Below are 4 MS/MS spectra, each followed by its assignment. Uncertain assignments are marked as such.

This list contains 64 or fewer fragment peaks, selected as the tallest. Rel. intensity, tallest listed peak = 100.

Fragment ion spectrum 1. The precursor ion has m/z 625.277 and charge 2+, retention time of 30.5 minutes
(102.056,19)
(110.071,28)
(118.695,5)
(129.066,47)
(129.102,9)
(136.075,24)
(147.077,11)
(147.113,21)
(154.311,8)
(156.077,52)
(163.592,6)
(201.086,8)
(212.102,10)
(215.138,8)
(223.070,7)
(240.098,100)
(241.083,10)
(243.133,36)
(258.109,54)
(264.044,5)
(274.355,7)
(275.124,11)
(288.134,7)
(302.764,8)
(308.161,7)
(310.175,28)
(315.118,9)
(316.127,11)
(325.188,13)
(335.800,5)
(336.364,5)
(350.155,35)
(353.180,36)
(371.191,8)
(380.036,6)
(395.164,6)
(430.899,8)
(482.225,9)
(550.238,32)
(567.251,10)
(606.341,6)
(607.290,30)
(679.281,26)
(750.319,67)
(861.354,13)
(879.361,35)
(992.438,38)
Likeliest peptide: EQLEAEAQ(deam)GHH (tentative, 40%)
What each peak is:
(102.056,19) a1+
(110.071,28) imm(H)
(118.695,5) ?
(129.066,47) ?
(129.102,9) ?
(136.075,24) ?
(147.077,11) ?
(147.113,21) ?
(154.311,8) ?
(156.077,52) y1+
(163.592,6) ?
(201.086,8) internal-EA
(212.102,10) ?
(215.138,8) internal-LE-CO
(223.070,7) ?
(240.098,100) b2-H2O+
(241.083,10) b2-NH3+
(243.133,36) internal-LE
(258.109,54) b2+
(264.044,5) ?
(274.355,7) ?
(275.124,11) y2-H2O+
(288.134,7) ?
(302.764,8) ?
(308.161,7) ?
(310.175,28) ?
(315.118,9) ?
(316.127,11) ?
(325.188,13) ?
(335.800,5) ?
(336.364,5) ?
(350.155,35) y3+
(353.180,36) b3-H2O+
(371.191,8) b3+
(380.036,6) ?
(395.164,6) ?
(430.899,8) ?
(482.225,9) b4-H2O+
(550.238,32) y5+
(567.251,10) ?
(606.341,6) ?
(607.290,30) ?
(679.281,26) y6+
(750.319,67) y7+
(861.354,13) y8-H2O+
(879.361,35) y8+
(992.438,38) y9+

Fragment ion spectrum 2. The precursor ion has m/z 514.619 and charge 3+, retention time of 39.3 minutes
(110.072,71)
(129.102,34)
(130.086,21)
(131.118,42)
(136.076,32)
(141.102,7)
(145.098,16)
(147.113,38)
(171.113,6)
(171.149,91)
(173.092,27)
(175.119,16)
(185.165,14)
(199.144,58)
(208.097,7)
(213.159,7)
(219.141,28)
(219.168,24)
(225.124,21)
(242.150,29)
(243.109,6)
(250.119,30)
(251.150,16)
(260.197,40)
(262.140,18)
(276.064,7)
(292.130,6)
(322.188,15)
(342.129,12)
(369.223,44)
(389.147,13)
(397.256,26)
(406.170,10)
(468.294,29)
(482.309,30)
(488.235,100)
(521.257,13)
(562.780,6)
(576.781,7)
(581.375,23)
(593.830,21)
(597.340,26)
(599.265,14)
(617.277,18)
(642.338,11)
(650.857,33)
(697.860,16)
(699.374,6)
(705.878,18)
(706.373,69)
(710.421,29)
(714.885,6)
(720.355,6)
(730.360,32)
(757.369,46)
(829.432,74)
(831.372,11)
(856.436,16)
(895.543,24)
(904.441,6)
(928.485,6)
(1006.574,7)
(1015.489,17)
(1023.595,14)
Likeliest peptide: IQNYQK(cam)EIAHLK (good, 90%)
Theoretical neutral mass: 1540.8362 Da | Stretches of unproven order: none
What each peak is:
(110.072,71) imm(H)
(129.102,34) y1-H2O+
(130.086,21) y1-NH3+
(131.118,42) ?
(136.076,32) imm(Y)
(141.102,7) ?
(145.098,16) ?
(147.113,38) y1+
(171.113,6) ?
(171.149,91) ?
(173.092,27) ?
(175.119,16) ?
(185.165,14) ?
(199.144,58) ?
(208.097,7) ?
(213.159,7) ?
(219.141,28) ?
(219.168,24) ?
(225.124,21) b2-NH3+
(242.150,29) b2+
(243.109,6) ?
(250.119,30) ?
(251.150,16) ?
(260.197,40) y2+
(262.140,18) ?
(276.064,7) ?
(292.130,6) ?
(322.188,15) internal-IAH
(342.129,12) ?
(369.223,44) ?
(389.147,13) ?
(397.256,26) y3+
(406.170,10) internal-QNY
(468.294,29) y4+
(482.309,30) ?
(488.235,100) ?
(521.257,13) ?
(562.780,6) ?
(576.781,7) ?
(581.375,23) y5+
(593.830,21) y9++
(597.340,26) ?
(599.265,14) ?
(617.277,18) ?
(642.338,11) y10-NH3++
(650.857,33) y10++
(697.860,16) ?
(699.374,6) ?
(705.878,18) y11-H2O++
(706.373,69) y11-NH3++
(710.421,29) y6+
(714.885,6) y11++
(720.355,6) ?
(730.360,32) ?
(757.369,46) ?
(829.432,74) ?
(831.372,11) ?
(856.436,16) ?
(895.543,24) y7+
(904.441,6) ?
(928.485,6) ?
(1006.574,7) y8-NH3+
(1015.489,17) ?
(1023.595,14) y8+

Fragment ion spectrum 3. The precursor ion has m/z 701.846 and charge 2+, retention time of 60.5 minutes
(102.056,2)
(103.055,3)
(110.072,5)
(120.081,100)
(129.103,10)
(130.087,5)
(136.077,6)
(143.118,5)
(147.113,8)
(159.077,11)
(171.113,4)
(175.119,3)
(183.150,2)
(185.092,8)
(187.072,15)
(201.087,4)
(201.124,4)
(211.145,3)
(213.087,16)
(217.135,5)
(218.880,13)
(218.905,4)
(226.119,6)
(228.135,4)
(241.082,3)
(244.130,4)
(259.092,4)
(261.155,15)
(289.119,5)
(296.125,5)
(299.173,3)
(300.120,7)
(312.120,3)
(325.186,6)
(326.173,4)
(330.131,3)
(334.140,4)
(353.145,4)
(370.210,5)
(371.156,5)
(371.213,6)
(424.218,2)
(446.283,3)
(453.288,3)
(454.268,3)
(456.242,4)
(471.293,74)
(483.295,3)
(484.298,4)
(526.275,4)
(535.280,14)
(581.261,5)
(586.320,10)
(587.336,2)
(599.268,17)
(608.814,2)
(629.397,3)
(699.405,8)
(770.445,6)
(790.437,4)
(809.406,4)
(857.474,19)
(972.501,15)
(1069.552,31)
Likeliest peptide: DAFPDSALDPLNK (firm, 99%)
Theoretical neutral mass: 1401.6776 Da | Stretches of unproven order: D1-A2, P10-L11
What each peak is:
(102.056,2) ?
(103.055,3) ?
(110.072,5) ?
(120.081,100) imm(F)
(129.103,10) y1-H2O+
(130.087,5) y1-NH3+
(136.077,6) ?
(143.118,5) ?
(147.113,8) y1+
(159.077,11) a2+
(171.113,4) ?
(175.119,3) ?
(183.150,2) internal-PL-CO
(185.092,8) internal-PD-CO
(187.072,15) b2+
(201.087,4) ?
(201.124,4) ?
(211.145,3) internal-PL
(213.087,16) internal-PD
(217.135,5) ?
(218.880,13) ?
(218.905,4) ?
(226.119,6) ?
(228.135,4) internal-LN
(241.082,3) ?
(244.130,4) y2-NH3+
(259.092,4) ?
(261.155,15) y2+
(289.119,5) ?
(296.125,5) ?
(299.173,3) ?
(300.120,7) internal-PDS
(312.120,3) ?
(325.186,6) internal-PLN
(326.173,4) internal-LDP
(330.131,3) ?
(334.140,4) b3+
(353.145,4) ?
(370.210,5) ?
(371.156,5) internal-PDSA
(371.213,6) ?
(424.218,2) ?
(446.283,3) ?
(453.288,3) ?
(454.268,3) y4-NH3+
(456.242,4) ?
(471.293,74) y4+
(483.295,3) ?
(484.298,4) ?
(526.275,4) y10-H2O++
(535.280,14) y10++
(581.261,5) ?
(586.320,10) y5+
(587.336,2) ?
(599.268,17) internal-PDSALD
(608.814,2) y11++
(629.397,3) ?
(699.405,8) y6+
(770.445,6) y7+
(790.437,4) ?
(809.406,4) ?
(857.474,19) y8+
(972.501,15) y9+
(1069.552,31) y10+

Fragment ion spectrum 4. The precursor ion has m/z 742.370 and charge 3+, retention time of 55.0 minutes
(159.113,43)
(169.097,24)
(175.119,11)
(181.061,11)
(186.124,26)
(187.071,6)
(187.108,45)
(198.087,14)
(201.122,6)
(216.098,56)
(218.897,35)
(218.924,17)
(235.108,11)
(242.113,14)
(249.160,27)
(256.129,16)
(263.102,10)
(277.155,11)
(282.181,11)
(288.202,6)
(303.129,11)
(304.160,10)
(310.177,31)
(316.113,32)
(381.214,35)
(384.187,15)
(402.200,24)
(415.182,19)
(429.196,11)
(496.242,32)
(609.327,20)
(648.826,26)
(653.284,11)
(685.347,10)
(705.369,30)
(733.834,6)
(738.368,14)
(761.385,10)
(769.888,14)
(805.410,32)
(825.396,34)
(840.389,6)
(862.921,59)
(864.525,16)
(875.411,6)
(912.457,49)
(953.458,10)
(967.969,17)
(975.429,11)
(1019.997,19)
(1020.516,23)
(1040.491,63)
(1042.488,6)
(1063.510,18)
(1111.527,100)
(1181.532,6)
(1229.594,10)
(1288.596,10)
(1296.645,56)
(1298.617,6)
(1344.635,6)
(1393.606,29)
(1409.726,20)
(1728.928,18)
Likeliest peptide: VSSQVDAEIK(cam)ASQSEIDAYK (good, 90%)
Theoretical neutral mass: 2224.0859 Da | Stretches of unproven order: S3-Q4, Y19-K20
What each peak is:
(159.113,43) a2+
(169.097,24) b2-H2O+
(175.119,11) ?
(181.061,11) ?
(186.124,26) ?
(187.071,6) internal-DA
(187.108,45) b2+
(198.087,14) internal-SQ-H2O
(201.122,6) ?
(216.098,56) internal-SQ
(218.897,35) ?
(218.924,17) ?
(235.108,11) internal-AY
(242.113,14) ?
(249.160,27) ?
(256.129,16) b3-H2O+
(263.102,10) ?
(277.155,11) ?
(282.181,11) ?
(288.202,6) ?
(303.129,11) internal-SSQ
(304.160,10) ?
(310.177,31) y2+
(316.113,32) internal-DAE
(381.214,35) y3+
(384.187,15) b4-H2O+
(402.200,24) b4+
(415.182,19) internal-VDAE
(429.196,11) internal-DAEI
(496.242,32) y4+
(609.327,20) y5+
(648.826,26) y11++
(653.284,11) ?
(685.347,10) ?
(705.369,30) y12++
(733.834,6) ?
(738.368,14) y6+
(761.385,10) ?
(769.888,14) y13++
(805.410,32) y14++
(825.396,34) y7+
(840.389,6) ?
(862.921,59) y15++
(864.525,16) ?
(875.411,6) ?
(912.457,49) y16++
(953.458,10) y8+
(967.969,17) y17-NH3++
(975.429,11) ?
(1019.997,19) y18++
(1020.516,23) ?
(1040.491,63) y9+
(1042.488,6) ?
(1063.510,18) y19++
(1111.527,100) y10+
(1181.532,6) ?
(1229.594,10) ?
(1288.596,10) ?
(1296.645,56) y11+
(1298.617,6) ?
(1344.635,6) ?
(1393.606,29) ?
(1409.726,20) y12+
(1728.928,18) ?

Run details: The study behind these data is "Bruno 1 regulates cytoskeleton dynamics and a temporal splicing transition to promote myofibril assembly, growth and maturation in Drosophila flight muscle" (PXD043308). The analysed material came from Drosophila melanogaster. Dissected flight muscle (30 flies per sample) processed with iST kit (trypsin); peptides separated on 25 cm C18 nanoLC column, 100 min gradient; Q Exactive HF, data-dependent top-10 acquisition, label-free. Enzyme: trypsin. For these measurements the instrument was Q Exactive HF and fragmentation was done by HCD.